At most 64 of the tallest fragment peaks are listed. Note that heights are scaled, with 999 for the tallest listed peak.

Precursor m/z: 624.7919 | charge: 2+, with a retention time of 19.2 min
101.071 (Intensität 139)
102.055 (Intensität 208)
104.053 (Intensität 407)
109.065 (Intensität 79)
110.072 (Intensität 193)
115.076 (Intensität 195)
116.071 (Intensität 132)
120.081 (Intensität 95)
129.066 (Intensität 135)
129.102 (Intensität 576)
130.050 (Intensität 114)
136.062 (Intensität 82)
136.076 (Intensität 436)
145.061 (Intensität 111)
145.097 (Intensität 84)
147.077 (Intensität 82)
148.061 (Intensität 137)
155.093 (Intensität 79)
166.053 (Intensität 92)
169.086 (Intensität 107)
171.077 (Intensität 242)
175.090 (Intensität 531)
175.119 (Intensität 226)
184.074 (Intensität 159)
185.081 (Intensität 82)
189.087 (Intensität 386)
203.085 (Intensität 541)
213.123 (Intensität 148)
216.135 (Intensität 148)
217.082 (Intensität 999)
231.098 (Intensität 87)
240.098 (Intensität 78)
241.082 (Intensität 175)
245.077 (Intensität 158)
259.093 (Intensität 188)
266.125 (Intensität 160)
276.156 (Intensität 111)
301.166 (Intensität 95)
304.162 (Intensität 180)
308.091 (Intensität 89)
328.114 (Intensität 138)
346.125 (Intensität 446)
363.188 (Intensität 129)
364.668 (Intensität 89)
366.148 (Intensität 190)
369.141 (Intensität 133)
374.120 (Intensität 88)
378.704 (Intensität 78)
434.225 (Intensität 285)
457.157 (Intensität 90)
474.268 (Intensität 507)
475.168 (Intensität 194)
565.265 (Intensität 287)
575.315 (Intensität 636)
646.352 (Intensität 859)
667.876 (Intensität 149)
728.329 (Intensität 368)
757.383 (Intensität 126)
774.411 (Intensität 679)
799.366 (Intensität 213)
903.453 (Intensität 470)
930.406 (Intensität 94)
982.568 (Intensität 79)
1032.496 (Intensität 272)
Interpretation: TDEEQATGLER (99%)
Modifications: none; Elemental formula: C49H81N15O23; Error: +5.0 ppm; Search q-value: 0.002; Precursor neutral mass: 1247.569 Da
Matched peaks: immonium Q = 101.071, immonium E = 102.055, y1 = 175.119, a2 = 189.087, b2 = 217.082, int(EE-CO) = 231.098, int(EE-H2O) = 241.082, int(DE) = 245.077, int(EE) = 259.093, y2 = 304.162, b3-H2O = 328.114, b3 = 346.125, int(DEE) = 374.120, y7-H2O 2+ = 378.704, b4-H2O = 457.157, y4 = 474.268, b4 = 475.168, y10-H2O 2+ = 565.265, y5 = 575.315, y6 = 646.352, y7-NH3 = 757.383, y7 = 774.411, y8 = 903.453, y9 = 1032.496

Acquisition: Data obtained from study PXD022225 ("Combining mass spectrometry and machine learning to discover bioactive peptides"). Sample from Mus musculus. Peptidome map of seven metabolically active mouse tissues (liver, muscle, ileum, brain, pancreas, epididymal and subcutaneous fat) from four diabetes-research mouse groups: leptin receptor-deficient db/db versus db/+ on C57BL/KS, and C57BL/6J on low-fat versus high-fat diet, with 12 animals per group. The data were used to train a machine learning model that ranks candidate bioactive peptides, some of which were then tested for function. The sample: material: brain; strain: C57BL/KS; genotype: Lepr db/+; health: lean control; time: age 15 weeks. These are peptides measured without any protease digest. Tandem mass spectra were obtained by HCD.